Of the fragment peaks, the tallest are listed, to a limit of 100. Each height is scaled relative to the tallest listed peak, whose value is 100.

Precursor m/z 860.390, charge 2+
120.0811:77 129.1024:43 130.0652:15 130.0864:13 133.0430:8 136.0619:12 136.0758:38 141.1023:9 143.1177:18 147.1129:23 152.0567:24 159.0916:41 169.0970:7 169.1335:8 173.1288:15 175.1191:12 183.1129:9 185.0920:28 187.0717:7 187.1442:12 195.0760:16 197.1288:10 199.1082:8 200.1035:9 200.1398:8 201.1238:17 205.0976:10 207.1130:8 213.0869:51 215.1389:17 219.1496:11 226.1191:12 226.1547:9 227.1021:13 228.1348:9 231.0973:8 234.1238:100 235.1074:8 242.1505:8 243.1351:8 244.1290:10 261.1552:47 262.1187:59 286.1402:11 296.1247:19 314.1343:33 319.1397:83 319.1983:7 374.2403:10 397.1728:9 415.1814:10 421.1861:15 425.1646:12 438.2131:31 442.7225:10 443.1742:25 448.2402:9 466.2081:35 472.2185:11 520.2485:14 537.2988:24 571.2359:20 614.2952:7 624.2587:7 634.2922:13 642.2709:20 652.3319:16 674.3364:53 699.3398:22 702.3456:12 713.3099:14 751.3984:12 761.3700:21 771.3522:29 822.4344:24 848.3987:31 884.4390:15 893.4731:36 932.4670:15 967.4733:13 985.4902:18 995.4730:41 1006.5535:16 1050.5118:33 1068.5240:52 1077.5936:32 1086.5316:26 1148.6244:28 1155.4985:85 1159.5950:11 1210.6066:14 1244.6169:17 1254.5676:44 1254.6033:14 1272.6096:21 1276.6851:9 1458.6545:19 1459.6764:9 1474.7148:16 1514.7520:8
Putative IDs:
#1 [Carbamidomethyl]-GFGFVC[Carbamidomethyl]FSSPEEATK - 0.70
#2 anything else - 0.30
Precursor neutral mass: 1718.765 Da
Identified fragments: 234.12 is a2 | 1155.50 is y10 | 319.14 is b3 | 120.08 is immonium F | 262.12 is b2 | 674.34 is y6 | 1254.57 is y11 | 129.10 is y1-H2O | 995.47 is y9 | 466.21 is b4 | 314.13 is internal-SPE | 848.40 is y8 | 438.21 is a4 | 443.17 is internal-SPEE | 147.11 is y1 | 761.37 is y7 | 1458.65 is y13 | 296.12 is internal-SPE-H2O | 130.09 is y1-NH3 | 448.24 is y4 | 133.04 is immonium C(cam) | 319.20 is y3

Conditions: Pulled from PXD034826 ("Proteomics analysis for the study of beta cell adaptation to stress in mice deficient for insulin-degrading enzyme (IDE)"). The biological source of the sample is Mus musculus. Recorded for this sample: strain: NOD; material: pancreatic islets. The proteins had been digested by trypsin. Mass spectrometer: timsTOF. Peaks come from MaxQuant's processed lists, in which most multiply charged fragments are given as 1+.